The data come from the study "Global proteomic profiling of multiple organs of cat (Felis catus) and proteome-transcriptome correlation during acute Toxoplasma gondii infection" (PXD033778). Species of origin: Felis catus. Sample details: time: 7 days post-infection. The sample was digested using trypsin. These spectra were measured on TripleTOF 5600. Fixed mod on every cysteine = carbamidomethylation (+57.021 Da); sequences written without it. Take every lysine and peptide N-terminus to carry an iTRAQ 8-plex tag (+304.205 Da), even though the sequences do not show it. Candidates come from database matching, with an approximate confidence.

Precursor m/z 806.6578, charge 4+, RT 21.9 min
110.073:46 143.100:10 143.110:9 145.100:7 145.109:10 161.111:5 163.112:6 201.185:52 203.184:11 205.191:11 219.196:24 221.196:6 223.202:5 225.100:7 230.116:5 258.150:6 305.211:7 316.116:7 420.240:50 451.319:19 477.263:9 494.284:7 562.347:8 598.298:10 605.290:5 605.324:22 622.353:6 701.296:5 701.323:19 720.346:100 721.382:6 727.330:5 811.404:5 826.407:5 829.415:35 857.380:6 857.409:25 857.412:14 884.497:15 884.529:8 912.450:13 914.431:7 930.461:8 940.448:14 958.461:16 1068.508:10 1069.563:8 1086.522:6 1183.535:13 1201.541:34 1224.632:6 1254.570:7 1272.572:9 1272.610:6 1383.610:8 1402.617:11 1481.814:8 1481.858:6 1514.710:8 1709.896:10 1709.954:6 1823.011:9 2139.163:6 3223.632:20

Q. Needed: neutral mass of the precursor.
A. Multiplying (m/z − 1.00728) by 4 gives a neutral mass of 3222.602 Da.

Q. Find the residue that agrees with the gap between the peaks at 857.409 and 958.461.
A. The interval measures 101.052 and matches threonine (T), residue mass 101.048.

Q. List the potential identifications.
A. DGQDHTQDAELVETRPAGDGTFQK
Posterior probability: 0.99
Alternative assignments: none found

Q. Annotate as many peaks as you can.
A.
  110.073 immonium H
  230.116 int TQ
  316.116 int DAE
  420.240 b1
  451.319 y1
  477.263 b2
  562.347 y2-NH3
  605.324 b3
  701.323 b10(2+)
  720.346 b4
  829.415 a5
  857.409 b5
  884.529 y5
  930.461 a6
  940.448 b6-H2O
  958.461 b6
  1068.508 b7-H2O
  1069.563 y17(2+)
  1086.522 b7
  1183.535 b8-H2O
  1201.541 b8
  1224.632 y9
  1254.570 b9-H2O
  1272.572 b9
  1383.610 b10-H2O
  1481.814 y11
  1514.710 b11
  1709.896 y13
  1823.011 y14
  3223.632 precursor

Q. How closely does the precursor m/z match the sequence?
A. Calculated m/z: 806.6573; error: +0.6 ppm.